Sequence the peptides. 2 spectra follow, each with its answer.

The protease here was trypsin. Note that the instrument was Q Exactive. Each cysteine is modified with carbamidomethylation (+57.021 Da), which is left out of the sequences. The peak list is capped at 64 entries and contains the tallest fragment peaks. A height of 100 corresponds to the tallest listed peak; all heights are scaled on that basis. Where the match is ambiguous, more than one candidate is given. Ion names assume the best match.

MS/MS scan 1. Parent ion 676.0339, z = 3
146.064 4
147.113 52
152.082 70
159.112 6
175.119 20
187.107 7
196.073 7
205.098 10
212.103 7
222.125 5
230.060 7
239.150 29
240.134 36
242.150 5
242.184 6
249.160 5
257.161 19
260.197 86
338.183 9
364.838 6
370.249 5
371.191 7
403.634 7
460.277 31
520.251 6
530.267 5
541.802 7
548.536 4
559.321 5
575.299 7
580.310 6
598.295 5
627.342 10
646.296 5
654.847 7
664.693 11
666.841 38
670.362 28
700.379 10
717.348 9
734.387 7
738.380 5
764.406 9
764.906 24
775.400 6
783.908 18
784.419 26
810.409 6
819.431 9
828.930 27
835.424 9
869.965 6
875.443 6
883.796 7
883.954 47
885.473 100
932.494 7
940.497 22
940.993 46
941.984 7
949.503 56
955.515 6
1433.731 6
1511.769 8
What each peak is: y1 (147.113), y2 (260.197), y4 (460.277), y5 (575.299), y13++ (700.379), y14++ (764.406), y15++ (828.930), y16++ (885.473), y17++ (949.503), b2 (257.161), b3 (370.249), b5 (627.342), b14++ (783.908), b15++ (819.431), b16++ (883.954), b17++ (940.497), y2-H2O (242.184), y4-NH3++ (222.125), y9-NH3 (955.515), y17-NH3++ (940.993), b2-H2O (239.150), b2-NH3 (240.134), b14-NH3++ (775.400), b16-NH3++ (875.443), p-NH3+++ (670.362), internal-QL (242.150), internal-QLE (371.191)
ID: KQLEQLQGERGALDAELK - 0.99
Neutral mass: 2025.080 Da

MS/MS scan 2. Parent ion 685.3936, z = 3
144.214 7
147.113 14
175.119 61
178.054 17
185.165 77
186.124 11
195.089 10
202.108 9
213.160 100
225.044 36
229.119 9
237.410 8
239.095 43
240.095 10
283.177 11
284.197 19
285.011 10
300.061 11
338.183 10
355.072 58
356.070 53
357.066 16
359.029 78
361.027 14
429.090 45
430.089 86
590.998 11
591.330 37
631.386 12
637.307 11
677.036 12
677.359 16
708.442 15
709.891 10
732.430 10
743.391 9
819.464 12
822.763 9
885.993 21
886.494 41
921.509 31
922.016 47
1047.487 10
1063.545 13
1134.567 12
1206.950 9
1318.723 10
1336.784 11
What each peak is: y1 (175.119), y6 (631.386), y7 (732.430), y8 (819.464), y10 (1063.545), y11 (1134.567), y18++ (885.993), y18+++ (590.998), y19++ (921.509), b2 (213.160), b3 (284.197), a2 (185.165), internal-PGK (283.177), y18++ iso1 (886.494), y19++ iso1 (922.016)
ID: IVAPGKGILAADESTGSIAKR - 0.90
Neutral mass: 2053.159 Da